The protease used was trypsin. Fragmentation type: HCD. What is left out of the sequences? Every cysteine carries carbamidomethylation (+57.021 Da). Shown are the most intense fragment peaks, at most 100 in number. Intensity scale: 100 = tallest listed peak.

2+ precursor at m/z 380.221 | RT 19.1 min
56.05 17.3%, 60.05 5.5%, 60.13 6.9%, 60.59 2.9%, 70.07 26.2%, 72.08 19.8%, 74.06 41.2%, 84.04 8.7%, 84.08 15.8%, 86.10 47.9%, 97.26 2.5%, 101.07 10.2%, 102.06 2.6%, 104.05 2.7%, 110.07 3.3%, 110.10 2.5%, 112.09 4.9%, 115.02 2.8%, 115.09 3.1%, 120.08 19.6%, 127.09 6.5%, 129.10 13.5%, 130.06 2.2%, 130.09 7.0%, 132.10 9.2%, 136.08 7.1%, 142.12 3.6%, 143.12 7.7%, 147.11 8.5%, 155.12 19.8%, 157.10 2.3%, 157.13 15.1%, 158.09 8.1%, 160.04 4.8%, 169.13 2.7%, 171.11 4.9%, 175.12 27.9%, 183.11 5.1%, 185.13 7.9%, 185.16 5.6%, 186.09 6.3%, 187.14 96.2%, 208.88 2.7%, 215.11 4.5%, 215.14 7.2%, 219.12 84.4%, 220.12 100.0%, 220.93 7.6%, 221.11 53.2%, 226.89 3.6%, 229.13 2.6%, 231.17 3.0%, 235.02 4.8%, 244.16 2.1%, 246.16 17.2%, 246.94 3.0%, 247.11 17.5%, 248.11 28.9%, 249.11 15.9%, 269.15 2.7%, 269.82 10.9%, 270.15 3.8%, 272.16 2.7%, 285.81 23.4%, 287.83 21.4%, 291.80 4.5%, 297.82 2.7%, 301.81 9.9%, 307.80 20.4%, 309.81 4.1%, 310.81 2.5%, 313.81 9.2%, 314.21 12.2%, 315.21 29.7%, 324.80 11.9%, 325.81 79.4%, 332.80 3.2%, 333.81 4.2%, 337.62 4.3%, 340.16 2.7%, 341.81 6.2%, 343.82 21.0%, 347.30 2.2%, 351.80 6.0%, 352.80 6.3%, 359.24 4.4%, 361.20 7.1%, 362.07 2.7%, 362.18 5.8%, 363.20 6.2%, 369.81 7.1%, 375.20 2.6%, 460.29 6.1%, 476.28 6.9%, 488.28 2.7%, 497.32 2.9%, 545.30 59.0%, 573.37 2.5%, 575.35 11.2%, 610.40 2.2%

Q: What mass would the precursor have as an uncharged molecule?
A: A neutral mass of 758.427 Da follows from (m/z − 1.00728) × 2.

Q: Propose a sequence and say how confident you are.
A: TIGIEAR [firm]

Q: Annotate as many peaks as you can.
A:
  175.12 y1
  246.16 y2
  375.20 y3
  488.28 y4
  545.30 y5
  215.14 b2
  272.16 b3
  158.09 y1-NH3
  229.13 y2-NH3
  74.06 a1
  187.14 a2
  244.16 a3
  84.04 imm. E-H2O
  86.10 imm. L/I
  102.06 imm. E
  112.09 imm. R-NH3

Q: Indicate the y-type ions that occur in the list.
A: y1, y2, y3, y4 and y5.

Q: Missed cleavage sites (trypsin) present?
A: No, none.

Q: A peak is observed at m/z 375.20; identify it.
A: For m/z 375.20, the assignment is y3: the last 3 residues (EAR), charge 1+.